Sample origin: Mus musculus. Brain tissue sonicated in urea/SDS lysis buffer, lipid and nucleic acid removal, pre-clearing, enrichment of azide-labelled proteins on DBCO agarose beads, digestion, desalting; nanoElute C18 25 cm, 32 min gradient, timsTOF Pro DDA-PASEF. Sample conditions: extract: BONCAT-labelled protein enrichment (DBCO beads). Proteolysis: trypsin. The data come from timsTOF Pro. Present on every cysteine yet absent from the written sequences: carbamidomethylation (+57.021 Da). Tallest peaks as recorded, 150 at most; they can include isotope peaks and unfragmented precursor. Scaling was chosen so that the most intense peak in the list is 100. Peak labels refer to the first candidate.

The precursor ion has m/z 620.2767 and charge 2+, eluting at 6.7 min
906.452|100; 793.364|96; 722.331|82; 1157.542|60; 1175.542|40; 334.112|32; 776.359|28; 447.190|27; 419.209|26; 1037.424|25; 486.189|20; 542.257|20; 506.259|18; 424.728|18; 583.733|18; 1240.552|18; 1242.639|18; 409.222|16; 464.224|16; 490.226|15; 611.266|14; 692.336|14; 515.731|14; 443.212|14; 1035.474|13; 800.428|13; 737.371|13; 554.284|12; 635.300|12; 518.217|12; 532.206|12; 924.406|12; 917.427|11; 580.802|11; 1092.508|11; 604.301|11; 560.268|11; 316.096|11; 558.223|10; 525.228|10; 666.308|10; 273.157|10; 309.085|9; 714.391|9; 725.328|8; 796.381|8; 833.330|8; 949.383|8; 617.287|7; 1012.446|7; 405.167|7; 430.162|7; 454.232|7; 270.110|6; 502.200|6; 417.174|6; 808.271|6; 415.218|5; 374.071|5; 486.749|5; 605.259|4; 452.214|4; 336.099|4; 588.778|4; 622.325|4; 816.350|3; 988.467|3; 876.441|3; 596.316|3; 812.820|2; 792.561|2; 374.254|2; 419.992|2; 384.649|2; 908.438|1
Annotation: 506.259 = y5 | 635.300 = y6 | 722.331 = y7 | 793.364 = y8 | 906.452 = y9 | 1035.474 = y10 | 1092.508 = y11 | 334.112 = b3 | 447.190 = b4 | 518.217 = b5 | 605.259 = b6 | 949.383 = b9 | 273.157 = y3-H2O | 617.287 = y6-H2O | 270.110 = b3-CH4SO | 316.096 = b3-H2O | 454.232 = b5-CH4SO | 611.266 = prec-H2O++
Proposed sequence: M(+15.99)GELASESQGSK
Reliability: 0.99
PTMs: oxidation on M1
Formula: C48H82N14O22S
Monoisotopic mass: 1238.5449 Da
Bond coverage: 8 of 11
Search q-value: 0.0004
Residues the ladder does not order: S8-Q9, G10-K12